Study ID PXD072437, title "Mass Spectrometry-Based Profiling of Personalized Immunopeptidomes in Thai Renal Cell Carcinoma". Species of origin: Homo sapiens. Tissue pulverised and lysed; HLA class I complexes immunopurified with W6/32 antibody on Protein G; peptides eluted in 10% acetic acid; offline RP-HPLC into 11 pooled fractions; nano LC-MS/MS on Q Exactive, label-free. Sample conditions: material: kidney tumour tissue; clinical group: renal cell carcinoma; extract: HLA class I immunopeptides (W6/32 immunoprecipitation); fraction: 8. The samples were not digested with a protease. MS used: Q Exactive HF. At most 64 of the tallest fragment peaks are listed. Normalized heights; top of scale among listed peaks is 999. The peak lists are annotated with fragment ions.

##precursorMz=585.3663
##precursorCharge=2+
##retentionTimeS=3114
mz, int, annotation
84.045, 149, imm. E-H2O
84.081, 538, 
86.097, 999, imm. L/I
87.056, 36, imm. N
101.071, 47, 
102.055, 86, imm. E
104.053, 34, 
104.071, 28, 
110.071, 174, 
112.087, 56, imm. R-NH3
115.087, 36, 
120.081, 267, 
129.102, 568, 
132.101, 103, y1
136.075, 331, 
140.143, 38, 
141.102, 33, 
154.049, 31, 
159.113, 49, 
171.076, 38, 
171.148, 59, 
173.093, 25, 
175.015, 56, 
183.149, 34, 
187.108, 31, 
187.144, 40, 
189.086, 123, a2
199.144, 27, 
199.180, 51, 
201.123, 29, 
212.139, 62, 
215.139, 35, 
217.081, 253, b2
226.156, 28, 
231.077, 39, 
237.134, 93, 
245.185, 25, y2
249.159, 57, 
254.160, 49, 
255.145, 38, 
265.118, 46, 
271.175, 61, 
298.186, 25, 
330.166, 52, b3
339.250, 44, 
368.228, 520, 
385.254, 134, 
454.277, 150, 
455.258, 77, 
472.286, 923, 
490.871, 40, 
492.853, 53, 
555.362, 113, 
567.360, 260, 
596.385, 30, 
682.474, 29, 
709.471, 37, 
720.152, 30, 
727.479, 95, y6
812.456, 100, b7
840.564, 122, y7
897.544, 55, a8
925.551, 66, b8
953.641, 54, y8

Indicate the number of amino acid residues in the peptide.
Length: 10 residues.

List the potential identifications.
SEIIVRNLLL (99%)

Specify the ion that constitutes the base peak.
The signal at m/z 86.097 is annotated imm. L/I: the immonium ion of leucine or isoleucine.

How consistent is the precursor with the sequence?
Using the theoretical m/z of 585.3663, one obtains an error of +0.1 ppm.